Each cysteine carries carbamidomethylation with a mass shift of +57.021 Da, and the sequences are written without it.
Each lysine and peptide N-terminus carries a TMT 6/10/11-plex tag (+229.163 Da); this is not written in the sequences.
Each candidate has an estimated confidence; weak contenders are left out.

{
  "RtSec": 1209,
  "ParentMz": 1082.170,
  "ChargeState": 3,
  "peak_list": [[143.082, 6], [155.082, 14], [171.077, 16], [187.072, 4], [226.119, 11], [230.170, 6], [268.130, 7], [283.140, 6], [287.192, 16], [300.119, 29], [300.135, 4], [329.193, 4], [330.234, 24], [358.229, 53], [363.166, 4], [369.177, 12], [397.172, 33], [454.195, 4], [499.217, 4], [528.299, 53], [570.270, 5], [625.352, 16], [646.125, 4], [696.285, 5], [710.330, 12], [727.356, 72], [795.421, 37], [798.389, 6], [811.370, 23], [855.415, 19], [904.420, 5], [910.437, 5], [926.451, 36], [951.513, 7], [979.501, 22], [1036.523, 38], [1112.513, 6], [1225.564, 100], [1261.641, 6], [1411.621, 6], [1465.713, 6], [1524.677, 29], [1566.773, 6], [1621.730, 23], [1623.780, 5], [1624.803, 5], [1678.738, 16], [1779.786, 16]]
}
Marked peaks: y13 (1225.564); y7 (727.356); b4 (528.299); b2 (358.229); b10 (1036.523); b7 (795.421); y10 (926.451); int. PP[+15.9949]GE (397.172); y16 (1524.677); int. P[+15.9949]GE (300.119); a2 (330.234); y17 (1621.730); y17^2 (811.370); b9 (979.501); y9 (855.415); y18 (1678.738); b5 (625.352); y19 (1779.786); b1 (287.192); int. P[+15.9949]G (171.077); int. GP (155.082); y7-NH3 (710.330); int. TGPP[+15.9949] (369.177); int. PQ (226.119); int. P[+15.9949]GP (268.130); a9 (951.513); b12 (1261.641); int. GPQ (283.140); y15 (1411.621); y12 (1112.513); y8 (798.389); b15 (1566.773); int. P[+15.9949]G-CO (143.082); cleaved tag (230.170); b14 (1465.713); b16 (1623.780); y3 (329.193); int. GE (187.072); int. P[+15.9949]GEAGA (499.217); int. GFTG (363.166)
Candidate sequences:
* GAP[+15.9949]GPP[+15.9949]GPSGPQGFTGPP[+15.9949]GEP[+15.9949]GEAGAP[+15.9949]GPMGPR [uncertain, 60%]
* GAP[+15.9949]GPP[+15.9949]GPSGPQGFTGPP[+15.9949]GEP[+15.9949]GEAGAPGPM[+15.9949]GPR [outside chance, 10%]
The fragments leave the site open.

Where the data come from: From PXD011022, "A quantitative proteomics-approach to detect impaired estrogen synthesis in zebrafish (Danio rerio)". In terms of species, the sample is from Danio rerio. The sample: material: testis; time: 21 days exposure. Digestion enzyme: trypsin. MS/MS acquired on Q Exactive.